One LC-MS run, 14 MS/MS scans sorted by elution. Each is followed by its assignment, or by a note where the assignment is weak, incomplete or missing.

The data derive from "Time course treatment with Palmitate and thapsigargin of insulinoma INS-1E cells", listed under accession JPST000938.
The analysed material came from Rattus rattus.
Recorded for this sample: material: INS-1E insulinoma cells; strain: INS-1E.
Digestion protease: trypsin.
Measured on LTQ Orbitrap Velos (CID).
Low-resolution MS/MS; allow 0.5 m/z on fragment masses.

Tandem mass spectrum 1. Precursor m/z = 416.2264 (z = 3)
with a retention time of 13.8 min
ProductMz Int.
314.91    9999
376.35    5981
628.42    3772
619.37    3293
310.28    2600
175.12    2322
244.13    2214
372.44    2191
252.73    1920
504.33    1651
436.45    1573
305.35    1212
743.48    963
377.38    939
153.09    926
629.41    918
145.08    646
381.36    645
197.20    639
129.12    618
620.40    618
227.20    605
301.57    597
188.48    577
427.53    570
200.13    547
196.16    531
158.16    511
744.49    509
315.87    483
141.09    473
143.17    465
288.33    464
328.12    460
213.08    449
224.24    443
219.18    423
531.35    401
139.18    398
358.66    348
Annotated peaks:
y1 +R 175.12
y2 +L 288.33
y4 +DQ 531.35
y5 +P 628.42
y5(2+) 314.91
y6 +D 743.48
y6(2+) 372.44
y7(2+) +Q 436.45
b1 +(itraq8)-A 376.35
b2 +Q 504.33
b2(2+) 252.73
b3 +D 619.37
b3(2+) 310.28
y1-17 158.16
b1 13C 377.38
b3 13C 620.40
y5 13C 629.41
y6 13C 744.49
Likeliest peptide: (itraq8)-AQDPDQLR
Posterior probability: 99%
Other candidates: none in contention
Error: -3.7 ppm
Bonds covered: 6 of 7

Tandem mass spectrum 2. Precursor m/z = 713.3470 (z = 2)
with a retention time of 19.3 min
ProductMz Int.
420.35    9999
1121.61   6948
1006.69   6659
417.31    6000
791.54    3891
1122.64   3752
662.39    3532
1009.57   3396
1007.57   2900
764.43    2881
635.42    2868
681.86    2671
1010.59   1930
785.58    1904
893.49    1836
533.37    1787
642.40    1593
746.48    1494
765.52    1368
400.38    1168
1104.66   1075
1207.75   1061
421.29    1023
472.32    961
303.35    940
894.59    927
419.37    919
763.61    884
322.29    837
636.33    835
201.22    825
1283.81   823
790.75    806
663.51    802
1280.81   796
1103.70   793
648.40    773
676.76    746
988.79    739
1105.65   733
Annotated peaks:
y9 791.54
b3 +(itraq8)-DSQ 635.42
b5 +AG 763.61
b5-17 746.48
y4 or b1 420.35
y11 or b8 1006.69
b3 13C 636.33
Likeliest peptide: (itraq8)-DSQAGDGAGSTR
Posterior probability: 30%
Other candidates: anything else, probability 70%

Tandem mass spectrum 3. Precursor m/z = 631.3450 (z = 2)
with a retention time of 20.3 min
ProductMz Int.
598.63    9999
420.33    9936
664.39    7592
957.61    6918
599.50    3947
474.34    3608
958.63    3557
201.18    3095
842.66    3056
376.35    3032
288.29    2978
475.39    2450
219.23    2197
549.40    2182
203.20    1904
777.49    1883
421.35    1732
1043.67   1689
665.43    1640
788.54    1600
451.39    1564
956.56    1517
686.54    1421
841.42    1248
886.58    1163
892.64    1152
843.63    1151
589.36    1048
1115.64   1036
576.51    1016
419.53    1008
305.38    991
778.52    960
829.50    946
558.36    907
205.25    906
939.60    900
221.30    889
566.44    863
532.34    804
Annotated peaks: no ion series assigned
Likeliest peptide: unidentified

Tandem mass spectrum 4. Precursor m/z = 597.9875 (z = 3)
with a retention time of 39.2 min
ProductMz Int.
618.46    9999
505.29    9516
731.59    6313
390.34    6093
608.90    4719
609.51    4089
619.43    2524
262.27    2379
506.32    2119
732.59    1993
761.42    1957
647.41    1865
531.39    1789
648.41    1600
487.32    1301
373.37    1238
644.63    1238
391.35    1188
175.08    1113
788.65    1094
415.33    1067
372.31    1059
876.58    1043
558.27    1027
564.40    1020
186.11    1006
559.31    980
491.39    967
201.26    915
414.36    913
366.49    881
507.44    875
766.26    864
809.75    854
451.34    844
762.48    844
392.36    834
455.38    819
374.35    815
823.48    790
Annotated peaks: no ion series assigned
Likeliest peptide: not identified

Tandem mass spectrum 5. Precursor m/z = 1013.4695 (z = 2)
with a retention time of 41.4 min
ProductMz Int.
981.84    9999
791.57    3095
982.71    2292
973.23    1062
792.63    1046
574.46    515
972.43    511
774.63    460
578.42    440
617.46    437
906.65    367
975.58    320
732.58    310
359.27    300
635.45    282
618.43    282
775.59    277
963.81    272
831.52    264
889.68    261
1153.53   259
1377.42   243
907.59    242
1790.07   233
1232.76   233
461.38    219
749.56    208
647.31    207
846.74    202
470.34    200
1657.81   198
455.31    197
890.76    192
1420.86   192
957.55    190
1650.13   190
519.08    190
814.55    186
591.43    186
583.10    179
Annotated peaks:
y4 591.43
y6 +TV 791.57
y7 +D 906.65
b8 647.31
y3-17 461.38
y4-17 574.46
y7-17 889.68
b11-18 973.23
y6 13C 792.63
y7 13C 907.59
Likeliest peptide: (ac)-AM(ox)GSGGAGSEQEDTVLFRR
Posterior probability: 90%
Other candidates: none in contention
Error: +1.1 ppm
Bonds covered: 4 of 18

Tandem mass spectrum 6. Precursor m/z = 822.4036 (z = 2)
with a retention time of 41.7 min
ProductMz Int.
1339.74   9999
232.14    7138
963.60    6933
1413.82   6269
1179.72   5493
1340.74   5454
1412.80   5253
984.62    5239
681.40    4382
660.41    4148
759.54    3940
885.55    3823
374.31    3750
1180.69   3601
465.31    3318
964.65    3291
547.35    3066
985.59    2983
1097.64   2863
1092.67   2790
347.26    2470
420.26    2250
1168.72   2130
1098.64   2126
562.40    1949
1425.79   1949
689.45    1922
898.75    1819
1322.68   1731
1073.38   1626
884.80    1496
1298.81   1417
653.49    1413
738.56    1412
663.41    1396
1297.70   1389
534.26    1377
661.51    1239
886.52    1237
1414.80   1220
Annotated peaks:
y2 +GR 232.14
y3 +D 347.26
y5 +AE 547.35
y6 +L 660.41
y7 +V 759.54
y9 +GF 963.60
y10 +E 1092.67
y11 +S 1179.72
b1 +(itraq8)-C(cam) 465.31
b3 +SE 681.40
b4 +G 738.56
b5 +F 885.55
b6 +V 984.62
b7 +L 1097.64
b8 +A 1168.72
b9 +E 1297.70
b10 +D 1412.80
b2-18 534.26
b3-18 663.41
a3 653.49
y6 13C 661.51
b5 13C 886.52
y9 13C 964.65
b6 13C 985.59
b7 13C 1098.64
y11 13C 1180.69
b9 13C 1298.81
Likeliest peptide: (itraq8)-C(cam)SEGFVLAEDGR
Posterior probability: 99%
Other candidates: none in contention
Error: -0.1 ppm
Bonds covered: 10 of 11

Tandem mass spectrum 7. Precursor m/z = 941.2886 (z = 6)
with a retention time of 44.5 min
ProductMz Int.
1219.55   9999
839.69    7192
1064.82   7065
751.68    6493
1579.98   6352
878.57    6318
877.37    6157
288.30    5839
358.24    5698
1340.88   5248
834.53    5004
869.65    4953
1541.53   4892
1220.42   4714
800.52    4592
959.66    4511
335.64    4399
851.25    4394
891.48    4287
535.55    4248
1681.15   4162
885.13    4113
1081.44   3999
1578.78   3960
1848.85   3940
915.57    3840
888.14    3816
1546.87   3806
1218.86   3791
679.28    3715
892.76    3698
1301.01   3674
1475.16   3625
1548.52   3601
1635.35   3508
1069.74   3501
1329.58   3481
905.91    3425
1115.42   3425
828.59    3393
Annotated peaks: no ion series assigned
Likeliest peptide: none found

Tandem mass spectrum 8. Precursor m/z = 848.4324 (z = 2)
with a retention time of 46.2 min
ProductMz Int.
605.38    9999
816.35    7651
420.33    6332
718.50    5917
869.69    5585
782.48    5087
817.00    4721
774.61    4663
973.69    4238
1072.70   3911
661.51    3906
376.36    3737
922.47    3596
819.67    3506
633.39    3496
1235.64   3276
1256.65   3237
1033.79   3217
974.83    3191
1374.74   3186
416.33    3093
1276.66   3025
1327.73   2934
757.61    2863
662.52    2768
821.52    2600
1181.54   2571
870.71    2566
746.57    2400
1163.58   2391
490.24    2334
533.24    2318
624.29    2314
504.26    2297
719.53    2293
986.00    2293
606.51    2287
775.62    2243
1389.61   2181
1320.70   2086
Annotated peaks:
y7 821.52
y11 1320.70
b1 +(itraq8)-A 376.36
b2 +Q 504.26
b3 +E 633.39
b4 +L 746.57
b10 1374.74
a3 605.38
a4 718.50
Likeliest peptide: (itraq8)-AQELEAEVAEM(ox)R
Posterior probability: 98%
Other candidates: none in contention
Error: +3.0 ppm
Bonds covered: 6 of 11

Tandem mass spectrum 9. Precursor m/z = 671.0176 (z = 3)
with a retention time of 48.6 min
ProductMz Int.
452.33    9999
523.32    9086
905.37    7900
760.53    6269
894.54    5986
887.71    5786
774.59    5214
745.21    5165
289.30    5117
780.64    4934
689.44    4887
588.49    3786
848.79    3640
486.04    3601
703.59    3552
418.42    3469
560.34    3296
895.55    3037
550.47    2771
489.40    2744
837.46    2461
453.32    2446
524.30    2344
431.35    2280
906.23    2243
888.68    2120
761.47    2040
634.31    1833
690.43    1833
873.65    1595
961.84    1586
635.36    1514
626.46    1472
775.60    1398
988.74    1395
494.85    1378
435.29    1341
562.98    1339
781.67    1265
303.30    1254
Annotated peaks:
y2 +NR 289.30
y3 +Y 452.33
y4 +A 523.32
y7 +GQE 837.46
y8 +G 894.54
y10(2+) +TE 562.98
b1 +(itraq8)-L 418.42
b2 +A 489.40
b3 +V 588.49
b4 +D 703.59
b5 +A 774.59
b6 +L 887.71
b7 +T 988.74
b12(2+) 745.21
b13(2+) +A 780.64
y3-17 435.29
b8-18(2+) 550.47
y3 13C 453.32
y4 13C 524.30
b5 13C 775.60
b6 13C 888.68
y8 13C 895.55
Likeliest peptide: (itraq8)-LAVDALTEGGQEAYNR
Posterior probability: 99%
Other candidates: none in contention
Error: -0.8 ppm
Bonds covered: 12 of 15

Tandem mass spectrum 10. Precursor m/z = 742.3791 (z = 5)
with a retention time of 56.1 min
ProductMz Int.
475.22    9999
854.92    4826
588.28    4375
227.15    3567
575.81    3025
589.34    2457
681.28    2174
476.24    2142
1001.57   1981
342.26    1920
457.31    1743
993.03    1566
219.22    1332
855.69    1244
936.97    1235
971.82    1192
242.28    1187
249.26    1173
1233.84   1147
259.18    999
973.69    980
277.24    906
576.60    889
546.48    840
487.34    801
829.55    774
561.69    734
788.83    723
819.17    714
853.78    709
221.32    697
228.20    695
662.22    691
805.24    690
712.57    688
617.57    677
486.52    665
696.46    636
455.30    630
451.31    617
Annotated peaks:
y2 +DD 249.26
y4 +PE 475.22
y5 +L 588.28
y7 +IQ 829.55
y12(2+) 854.92
y14(2+) +NY 993.03
b7(2+) 575.81
b9(2+) +PI 681.28
b11(2+) +M(ox)E 819.17
y4-18 457.31
y4 13C 476.24
Likeliest peptide: (itraq8)-YRELNGLPIM(ox)ESNYFDPSK(itraq8)IQLPEDD
Posterior probability: 90%
Other candidates: none in contention
Error: -1.6 ppm
Bonds covered: 9 of 25

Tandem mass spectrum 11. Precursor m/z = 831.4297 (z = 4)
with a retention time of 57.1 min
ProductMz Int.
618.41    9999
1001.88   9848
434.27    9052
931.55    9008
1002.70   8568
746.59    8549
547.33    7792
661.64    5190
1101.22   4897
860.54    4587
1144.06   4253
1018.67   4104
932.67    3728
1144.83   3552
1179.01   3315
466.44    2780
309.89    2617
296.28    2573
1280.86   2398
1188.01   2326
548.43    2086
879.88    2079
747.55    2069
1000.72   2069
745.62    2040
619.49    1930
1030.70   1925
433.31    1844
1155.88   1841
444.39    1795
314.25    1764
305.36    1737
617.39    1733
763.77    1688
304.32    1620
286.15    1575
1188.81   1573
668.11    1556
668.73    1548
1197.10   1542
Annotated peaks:
y3 +LRR 444.39
y15(2+) 879.88
y17(2+) +PM(ox) 1001.88
y17(3+) 668.11
b1 +(itraq8)-E 434.27
b2 +L 547.33
b3 +A 618.41
b3(2+) 309.89
b4 +Q 746.59
b5 +N 860.54
b6 +A 931.55
b6(2+) 466.44
b7 +S 1018.67
y2-17 314.25
b2 13C 548.43
b3 13C 619.49
b4 13C 747.55
b6 13C 932.67
Likeliest peptide: (itraq8)-ELAQNASSDTPM(ox)DPVTFIQTLPSDLRR
Posterior probability: 90%
Other candidates: none in contention
Error: +2.4 ppm
Bonds covered: 10 of 26

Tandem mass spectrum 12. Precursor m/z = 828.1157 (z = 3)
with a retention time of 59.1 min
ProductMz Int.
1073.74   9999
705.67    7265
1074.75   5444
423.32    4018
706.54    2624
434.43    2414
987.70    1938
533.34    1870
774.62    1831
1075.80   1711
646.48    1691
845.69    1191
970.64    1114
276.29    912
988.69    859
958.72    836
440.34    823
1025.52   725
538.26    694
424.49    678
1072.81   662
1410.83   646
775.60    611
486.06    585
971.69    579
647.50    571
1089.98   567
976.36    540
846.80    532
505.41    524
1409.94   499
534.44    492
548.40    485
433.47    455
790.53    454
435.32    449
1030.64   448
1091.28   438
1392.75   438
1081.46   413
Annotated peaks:
y2 +TR 276.29
y3 +F 423.32
y4 +D 538.26
y7 +YLR 970.64
y7(2+) 486.06
y11 1409.94
y11(2+) 705.67
b1 +(itraq8)-E 434.43
b2 +V 533.34
b3 +L 646.48
b4 +Q 774.62
b5 +A 845.69
b6 +L 958.72
b7 +D 1073.74
b15(2+) 1030.64
y6-17 790.53
y11-17 1392.75
a2 505.41
y3 13C 424.49
b1 13C 435.32
b2 13C 534.44
b3 13C 647.50
b4 13C 775.60
b5 13C 846.80
y7 13C 971.69
b7 13C 1074.75
Likeliest peptide: (itraq8)-EVLQALDPQVDYLRDFTR
Posterior probability: 99%
Other candidates: none in contention
Error: +3.3 ppm
Bonds covered: 11 of 17

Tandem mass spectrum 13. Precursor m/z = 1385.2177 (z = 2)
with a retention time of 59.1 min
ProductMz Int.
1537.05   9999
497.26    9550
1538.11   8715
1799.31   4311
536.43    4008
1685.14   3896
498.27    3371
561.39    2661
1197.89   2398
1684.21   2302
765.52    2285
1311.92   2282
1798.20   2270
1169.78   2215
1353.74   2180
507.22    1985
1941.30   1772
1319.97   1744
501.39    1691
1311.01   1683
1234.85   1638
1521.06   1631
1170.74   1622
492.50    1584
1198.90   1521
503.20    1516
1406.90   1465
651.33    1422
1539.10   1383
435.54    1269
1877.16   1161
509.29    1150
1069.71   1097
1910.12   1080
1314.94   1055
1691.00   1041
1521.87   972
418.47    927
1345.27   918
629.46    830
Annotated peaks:
y3 +FLR 435.54
y4 +T 536.43
y6 +ND 765.52
y7 +K(itraq8) 1197.89
y8 +L 1311.01
y10 +PE 1537.05
y11 +F 1684.21
y12 +N 1798.20
b5 561.39
y3-17 418.47
b10-17 1069.71
y7 13C 1198.90
y10 13C 1538.11
Likeliest peptide: (ac)-M(ox)EANGLGLQNFPELK(itraq8)NDTFLR
Posterior probability: 99%
Other candidates: none in contention
Error: +3.5 ppm
Bonds covered: 9 of 20

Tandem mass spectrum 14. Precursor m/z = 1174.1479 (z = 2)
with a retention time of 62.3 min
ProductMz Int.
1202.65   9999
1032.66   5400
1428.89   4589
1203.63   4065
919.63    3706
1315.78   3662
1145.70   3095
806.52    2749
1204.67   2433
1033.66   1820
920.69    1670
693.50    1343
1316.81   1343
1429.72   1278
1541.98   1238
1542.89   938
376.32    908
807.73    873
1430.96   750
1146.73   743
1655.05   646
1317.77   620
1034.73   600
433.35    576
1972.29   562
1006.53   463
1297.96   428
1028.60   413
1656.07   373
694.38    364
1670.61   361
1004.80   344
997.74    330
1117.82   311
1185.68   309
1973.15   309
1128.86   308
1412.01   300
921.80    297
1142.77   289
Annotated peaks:
y9 1006.53
y11 +PV 1202.65
y12 +L 1315.78
y13 +L 1428.89
y14 +I 1541.98
y15 +L 1655.05
y18 +TSE 1972.29
b1 +(itraq8)-A 376.32
b4 +TSE 693.50
b5 +L 806.52
b6 +I 919.63
b7 +L 1032.66
b8 +L 1145.70
y11-17 1185.68
b8-17 1128.86
a7 1004.80
a8 1117.82
b4 13C 694.38
b6 13C 920.69
b7 13C 1033.66
b8 13C 1146.73
y11 13C 1203.63
y12 13C 1316.81
y13 13C 1429.72
y14 13C 1542.89
y15 13C 1656.07
y18 13C 1973.15
Likeliest peptide: (itraq8)-ATSELILLPVTGLEC(cam)VGDR
Posterior probability: 90%
Other candidates: none in contention
Error: +1.7 ppm
Bonds covered: 7 of 18